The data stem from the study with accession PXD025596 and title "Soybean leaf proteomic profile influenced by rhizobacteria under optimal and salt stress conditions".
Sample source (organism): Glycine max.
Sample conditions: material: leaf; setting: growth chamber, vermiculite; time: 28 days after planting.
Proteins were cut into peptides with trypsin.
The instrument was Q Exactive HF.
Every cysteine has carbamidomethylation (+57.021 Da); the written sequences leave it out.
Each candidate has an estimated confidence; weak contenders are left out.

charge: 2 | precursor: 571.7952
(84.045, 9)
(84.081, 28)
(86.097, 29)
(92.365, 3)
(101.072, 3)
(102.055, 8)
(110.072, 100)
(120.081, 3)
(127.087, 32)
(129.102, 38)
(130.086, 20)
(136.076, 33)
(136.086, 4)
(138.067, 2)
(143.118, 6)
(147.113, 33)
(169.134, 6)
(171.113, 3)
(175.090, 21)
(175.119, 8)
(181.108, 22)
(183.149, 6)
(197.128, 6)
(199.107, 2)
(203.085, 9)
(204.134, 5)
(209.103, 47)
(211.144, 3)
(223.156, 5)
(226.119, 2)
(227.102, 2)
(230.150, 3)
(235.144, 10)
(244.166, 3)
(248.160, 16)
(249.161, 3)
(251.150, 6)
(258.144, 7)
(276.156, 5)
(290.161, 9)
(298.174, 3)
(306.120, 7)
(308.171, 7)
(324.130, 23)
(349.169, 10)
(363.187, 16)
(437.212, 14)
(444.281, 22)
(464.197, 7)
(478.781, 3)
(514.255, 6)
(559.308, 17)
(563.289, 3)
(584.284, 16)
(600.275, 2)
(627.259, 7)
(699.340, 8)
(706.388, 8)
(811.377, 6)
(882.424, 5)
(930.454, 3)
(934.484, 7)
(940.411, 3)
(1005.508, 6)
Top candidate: HAVEFPVSEK (0.99)
Chemical formula: C52H79N13O16; Calculated monoisotopic mass: 1141.5768 Da; Share of listed intensity explained: 56%; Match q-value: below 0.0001; From protein: CRAL-TRIO domain-containing protein (LOC100806382, I1KWA0); Neutral mass: 1141.576 Da; Stretches of unproven order: H1-A2, P6-V7
Peak assignments: 110.072 = Imm-H; 209.103 = b(2)+; 129.102 = y(1)-H2O+; 147.113 = y(1)+; 84.081 = Imm-K-NH3; 181.108 = a(2)+; 130.086 = y(1)-NH3+; 559.308 = y(5)+; 363.187 = y(3)+; 584.284 = b(5)+; 437.212 = b(4)+; 290.161 = b(3)-H2O+; 84.045 = Imm-E-H2O; 102.055 = Imm-E; 934.484 = y(8)+; 258.144 = y(2)-H2O+; 308.171 = b(3)+; 169.134 = internal-PV-CO; 197.128 = internal-PV; 143.118 = internal-AV-CO; 276.156 = y(2)+; 120.081 = Imm-F; 171.113 = internal-AV; 563.289 = p-NH3++
Probably mixed in: AMEALYDSDK/2 at m/z 571.76, with 203.085 = b(2)+; 349.169 = y(3)+; 464.197 = y(4)+; 627.259 = y(5)+; 811.377 = y(7)+